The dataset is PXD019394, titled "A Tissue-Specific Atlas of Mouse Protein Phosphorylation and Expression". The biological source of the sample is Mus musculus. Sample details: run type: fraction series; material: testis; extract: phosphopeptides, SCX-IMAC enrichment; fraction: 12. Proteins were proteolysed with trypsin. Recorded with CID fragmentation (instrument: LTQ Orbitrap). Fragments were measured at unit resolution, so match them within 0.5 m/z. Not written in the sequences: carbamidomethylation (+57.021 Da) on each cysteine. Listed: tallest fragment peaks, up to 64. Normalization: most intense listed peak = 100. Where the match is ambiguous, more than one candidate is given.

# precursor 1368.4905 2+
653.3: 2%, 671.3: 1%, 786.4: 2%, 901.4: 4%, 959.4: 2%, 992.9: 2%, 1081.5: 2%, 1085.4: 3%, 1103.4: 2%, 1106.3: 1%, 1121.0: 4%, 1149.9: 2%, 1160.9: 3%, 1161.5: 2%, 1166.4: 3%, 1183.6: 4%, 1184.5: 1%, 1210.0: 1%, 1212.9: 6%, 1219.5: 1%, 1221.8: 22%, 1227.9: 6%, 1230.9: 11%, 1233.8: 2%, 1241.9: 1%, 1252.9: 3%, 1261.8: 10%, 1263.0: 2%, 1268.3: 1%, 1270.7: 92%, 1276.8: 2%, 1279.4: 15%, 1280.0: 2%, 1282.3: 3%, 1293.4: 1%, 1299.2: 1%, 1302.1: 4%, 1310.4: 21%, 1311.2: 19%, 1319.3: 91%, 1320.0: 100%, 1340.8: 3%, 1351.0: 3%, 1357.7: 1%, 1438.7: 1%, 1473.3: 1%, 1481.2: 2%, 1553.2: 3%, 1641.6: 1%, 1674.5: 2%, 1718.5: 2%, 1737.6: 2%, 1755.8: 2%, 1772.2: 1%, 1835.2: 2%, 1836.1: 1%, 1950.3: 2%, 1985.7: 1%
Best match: IADEGHPRNS[Phospho]NS[Phospho]DS[Phospho]DDDERPNR (prob. 0.70); none of these (prob. 0.30)
Precursor neutral mass: 2734.966 Da
Ion assignments: 1320.0 is p-H3PO4++, 901.4 is y7, 1183.6 is y9, 1166.4 is y9-NH3, 1085.4 is y9-H3PO4, 1340.8 is b12-H3PO4, 653.3 is y5-H2O, 1276.8 is y20++, 786.4 is y6, 1737.6 is b15-H3PO4, 1184.5 is y9 iso1